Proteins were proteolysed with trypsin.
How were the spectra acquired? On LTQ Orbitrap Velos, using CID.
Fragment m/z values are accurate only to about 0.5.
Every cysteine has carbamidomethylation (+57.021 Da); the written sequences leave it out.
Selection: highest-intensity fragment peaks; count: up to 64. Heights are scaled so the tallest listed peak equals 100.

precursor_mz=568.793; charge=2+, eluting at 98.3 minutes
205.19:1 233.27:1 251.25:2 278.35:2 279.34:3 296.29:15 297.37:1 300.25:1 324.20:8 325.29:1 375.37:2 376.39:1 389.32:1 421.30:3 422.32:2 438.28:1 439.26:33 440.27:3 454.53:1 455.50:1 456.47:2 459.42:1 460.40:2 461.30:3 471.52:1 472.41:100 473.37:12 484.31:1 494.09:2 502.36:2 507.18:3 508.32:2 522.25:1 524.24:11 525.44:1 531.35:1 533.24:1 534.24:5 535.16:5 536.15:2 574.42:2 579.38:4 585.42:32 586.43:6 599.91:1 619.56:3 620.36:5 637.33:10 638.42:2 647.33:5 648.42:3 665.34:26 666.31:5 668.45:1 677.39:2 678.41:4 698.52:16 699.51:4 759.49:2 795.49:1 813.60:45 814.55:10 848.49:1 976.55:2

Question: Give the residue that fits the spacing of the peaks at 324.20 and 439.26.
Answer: Observed difference: 115.06. Matching residue: aspartate (D). Residue mass: 115.03.

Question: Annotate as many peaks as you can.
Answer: 472.41 y4, 585.42 y5 +L, 698.52 y6 +L, 813.60 y7 +D, 976.55 y8 +Y, 324.20 b2 +CY, 439.26 b3 +D, 665.34 b5 +LL, 421.30 b3-H2O, 534.24 b4-H2O, 647.33 b5-H2O, 296.29 a2, 524.24 a4, 637.33 a5, 440.27 b3 M+1, 473.37 y4 M+1, 586.43 y5 M+1, 648.42 b5-H2O M+1, 666.31 b5 M+1, 699.51 y6 M+1, 814.55 y7 M+1

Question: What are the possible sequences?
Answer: CYDLLPSLR
Match confidence: 99%

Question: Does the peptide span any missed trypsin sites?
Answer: Missed sites: 0.